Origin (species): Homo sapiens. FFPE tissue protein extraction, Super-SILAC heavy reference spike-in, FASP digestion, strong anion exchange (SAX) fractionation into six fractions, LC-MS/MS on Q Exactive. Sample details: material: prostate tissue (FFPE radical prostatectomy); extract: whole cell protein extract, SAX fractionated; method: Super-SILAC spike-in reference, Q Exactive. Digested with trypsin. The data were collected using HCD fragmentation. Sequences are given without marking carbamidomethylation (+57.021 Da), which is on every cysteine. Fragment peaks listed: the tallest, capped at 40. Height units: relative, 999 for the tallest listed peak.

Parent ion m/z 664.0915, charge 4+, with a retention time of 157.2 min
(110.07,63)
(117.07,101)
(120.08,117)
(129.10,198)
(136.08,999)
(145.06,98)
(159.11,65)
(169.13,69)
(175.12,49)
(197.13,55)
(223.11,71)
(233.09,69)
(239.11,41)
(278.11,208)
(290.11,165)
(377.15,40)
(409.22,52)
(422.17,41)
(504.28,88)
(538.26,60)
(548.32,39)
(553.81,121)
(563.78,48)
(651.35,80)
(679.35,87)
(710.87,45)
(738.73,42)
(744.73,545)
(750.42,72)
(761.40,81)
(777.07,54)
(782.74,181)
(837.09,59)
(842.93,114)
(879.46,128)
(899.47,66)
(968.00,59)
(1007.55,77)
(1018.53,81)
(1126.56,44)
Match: GSYNPVTHIYTAQDVKEVIEYAR (high, 99%)
Molecular formula: C119H181N31O38
Error: +7.0 ppm
Protein: Beta-hexosaminidase subunit alpha (HEXA, P06865)
Residues the ladder does not order: G1-S2, P5-V6, A12-D14, Y21-A22
Fragment annotation:
- 110.07: immonium H
- 117.07: a2
- 136.08: immonium Y
- 145.06: b2
- 169.13: int PV-CO
- 175.12: y1
- 197.13: int PV
- 239.11: int TH
- 278.11: int YN
- 290.11: b3-H2O
- 409.22: y3
- 422.17: b4
- 504.28: y8++
- 538.26: y4
- 548.32: int PVTHI
- 553.81: y9++
- 651.35: y5
- 679.35: y17+++
- 710.87: y12++
- 744.73: y19+++
- 750.42: y6
- 761.40: y13++
- 782.74: y20+++
- 837.09: y21+++
- 842.93: y14++
- 879.46: y7
- 899.47: y15++
- 968.00: y16++
- 1007.55: y8
- 1018.53: y17++